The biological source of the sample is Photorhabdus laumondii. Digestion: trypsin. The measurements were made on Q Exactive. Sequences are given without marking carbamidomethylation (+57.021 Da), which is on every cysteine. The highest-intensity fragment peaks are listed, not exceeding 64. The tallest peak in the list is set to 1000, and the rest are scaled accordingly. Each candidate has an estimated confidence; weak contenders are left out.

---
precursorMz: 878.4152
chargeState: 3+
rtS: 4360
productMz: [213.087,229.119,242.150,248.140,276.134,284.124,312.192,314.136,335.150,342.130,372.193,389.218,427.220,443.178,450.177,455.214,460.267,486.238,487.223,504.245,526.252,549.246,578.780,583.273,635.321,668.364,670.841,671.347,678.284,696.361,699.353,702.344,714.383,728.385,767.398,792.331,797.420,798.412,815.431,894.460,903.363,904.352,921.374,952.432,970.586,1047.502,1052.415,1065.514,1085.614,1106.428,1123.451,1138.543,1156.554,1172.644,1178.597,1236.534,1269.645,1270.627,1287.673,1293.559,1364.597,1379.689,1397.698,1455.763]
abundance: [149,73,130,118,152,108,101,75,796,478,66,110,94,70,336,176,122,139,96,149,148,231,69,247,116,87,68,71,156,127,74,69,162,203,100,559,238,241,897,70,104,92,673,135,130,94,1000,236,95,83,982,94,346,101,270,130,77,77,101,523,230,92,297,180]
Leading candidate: QFIDPLTPDELAGLAMENEVDCR, 99%
Formula: C112H177N29O40S2
Mass error: +3.4 ppm
Matched intensity: 80%
Backbone bonds with an ion: 17 of 22
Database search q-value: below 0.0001
Measured neutral mass: 2632.224 Da
Stretches of unproven order: Q1-F2, P5-L6, P8-E10, C22-R23
Peak identities: 213.087 DP internal, 229.119 ID internal, 242.150 LAG internal, 248.140 a2, 276.134 b2, 312.192 PLT internal, 314.136 TPD internal, 335.150 y2, 342.130 PDE internal, 372.193 b3-NH3, 389.218 b3, 427.220 DPLT internal, 443.178 TPDE internal, 450.177 y3, 455.214 PDEL internal, 486.238 b4-H2O, 487.223 b4-NH3, 504.245 b4, 526.252 PDELA internal, 549.246 y4, 583.273 PDELAG internal, 678.284 y5, 714.383 b6, 792.331 y6, 797.420 b7-H2O, 798.412 b7-NH3, 815.431 b7, 903.363 y7-H2O, 904.352 y7-NH3, 921.374 y7, 1052.415 y8, 1106.428 y9-NH3, 1123.451 y9, 1138.543 b10-H2O, 1156.554 b10, 1236.534 y10, 1269.645 b11, 1293.559 y11, 1364.597 y12, 1379.689 b13-H2O, 1397.698 b13